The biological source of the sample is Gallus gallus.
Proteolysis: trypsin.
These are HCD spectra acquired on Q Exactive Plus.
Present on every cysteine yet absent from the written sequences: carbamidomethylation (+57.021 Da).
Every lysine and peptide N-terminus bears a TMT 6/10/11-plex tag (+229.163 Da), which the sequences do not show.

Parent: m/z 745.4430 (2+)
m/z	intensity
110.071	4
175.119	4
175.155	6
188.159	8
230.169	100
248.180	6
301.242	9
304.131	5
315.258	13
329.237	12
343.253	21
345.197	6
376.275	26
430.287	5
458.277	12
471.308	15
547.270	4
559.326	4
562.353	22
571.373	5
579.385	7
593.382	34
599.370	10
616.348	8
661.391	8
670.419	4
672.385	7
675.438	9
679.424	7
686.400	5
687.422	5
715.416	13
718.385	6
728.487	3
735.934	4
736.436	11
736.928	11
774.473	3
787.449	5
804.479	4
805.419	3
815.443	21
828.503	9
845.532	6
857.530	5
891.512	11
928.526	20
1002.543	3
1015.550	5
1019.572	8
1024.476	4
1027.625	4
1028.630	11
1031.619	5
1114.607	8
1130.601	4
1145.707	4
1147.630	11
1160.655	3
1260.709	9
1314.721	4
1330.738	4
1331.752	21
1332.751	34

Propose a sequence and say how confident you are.
LQQSEIWK (99%)

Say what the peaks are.
m/z 376.275: y1
m/z 562.353: y2
m/z 675.438: y3
m/z 804.479: y4
m/z 891.512: y5
m/z 1019.572: y6
m/z 1147.630: y7
m/z 343.253: b1
m/z 471.308: b2
m/z 599.370: b3
m/z 686.400: b4
m/z 815.443: b5
m/z 928.526: b6
m/z 1114.607: b7
m/z 787.449: y4-NH3
m/z 1002.543: y6-NH3
m/z 1130.601: y7-NH3
m/z 315.258: a1
m/z 571.373: a3
m/z 736.436: precursor-H2O^2
m/z 736.928: precursor-NH3^2
m/z 230.169: tag ion

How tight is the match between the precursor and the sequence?
The mass error is +0.6 ppm, as the calculated m/z is 745.4426.

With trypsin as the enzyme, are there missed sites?
No.

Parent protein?
Heparan sulfate 2-O-sulfotransferase 1 (HS2ST1, Q76KB1), residues 304 to 311.